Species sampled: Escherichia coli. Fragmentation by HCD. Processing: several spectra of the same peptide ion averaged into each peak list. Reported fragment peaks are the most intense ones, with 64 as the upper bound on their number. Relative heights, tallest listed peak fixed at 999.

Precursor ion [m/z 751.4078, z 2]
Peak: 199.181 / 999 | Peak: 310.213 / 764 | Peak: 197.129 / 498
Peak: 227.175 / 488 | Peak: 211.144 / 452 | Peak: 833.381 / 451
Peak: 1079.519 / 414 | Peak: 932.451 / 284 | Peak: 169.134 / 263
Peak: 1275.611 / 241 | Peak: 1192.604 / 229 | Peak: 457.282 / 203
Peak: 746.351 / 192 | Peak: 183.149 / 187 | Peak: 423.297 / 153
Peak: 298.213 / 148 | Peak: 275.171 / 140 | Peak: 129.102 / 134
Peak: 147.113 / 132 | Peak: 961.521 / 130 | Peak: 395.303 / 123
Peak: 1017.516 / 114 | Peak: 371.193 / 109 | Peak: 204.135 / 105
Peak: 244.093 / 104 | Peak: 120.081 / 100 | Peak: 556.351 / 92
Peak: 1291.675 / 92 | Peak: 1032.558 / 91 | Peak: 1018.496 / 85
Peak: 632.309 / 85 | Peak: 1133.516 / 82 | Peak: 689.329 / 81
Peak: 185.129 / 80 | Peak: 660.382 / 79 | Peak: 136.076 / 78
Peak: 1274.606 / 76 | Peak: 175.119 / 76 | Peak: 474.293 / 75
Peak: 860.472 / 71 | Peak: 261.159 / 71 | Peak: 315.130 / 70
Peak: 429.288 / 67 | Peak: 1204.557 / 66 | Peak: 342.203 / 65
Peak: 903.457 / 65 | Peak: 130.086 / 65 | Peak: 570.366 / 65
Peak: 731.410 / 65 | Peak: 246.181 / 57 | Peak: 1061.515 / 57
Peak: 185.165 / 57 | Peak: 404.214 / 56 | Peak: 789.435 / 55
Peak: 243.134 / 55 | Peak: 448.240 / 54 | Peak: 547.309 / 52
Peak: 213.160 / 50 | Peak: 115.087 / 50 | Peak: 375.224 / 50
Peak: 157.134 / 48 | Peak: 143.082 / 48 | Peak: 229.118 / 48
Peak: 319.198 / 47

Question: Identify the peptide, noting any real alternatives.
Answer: IPVIFVSGGPMEAGK (prob. 0.99)

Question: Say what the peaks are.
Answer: 120.08 imm. F; 129.10 y1-H2O; 130.09 y1-NH3; 147.11 y1; 169.13 internal PV-CO; 183.15 a2; 185.17 internal VI-CO; 197.13 internal PV; 204.14 y2; 211.14 b2; 213.16 internal VI; 261.16 internal IF; 275.17 y3; 310.21 b3; 395.30 a4; 404.21 y4; 423.30 b4; 457.28 internal PVIF; 556.35 internal PVIFV; 570.37 b5; 632.31 y6; 689.33 y7; 746.35 y8; 833.38 y9; 932.45 y10; 1061.52 y11-H2O; 1079.52 y11; 1192.60 y12; 1291.68 y13

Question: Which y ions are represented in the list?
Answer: y1, y2, y3, y4, y6, y7, y8, y9, y10, y11, y12 and y13.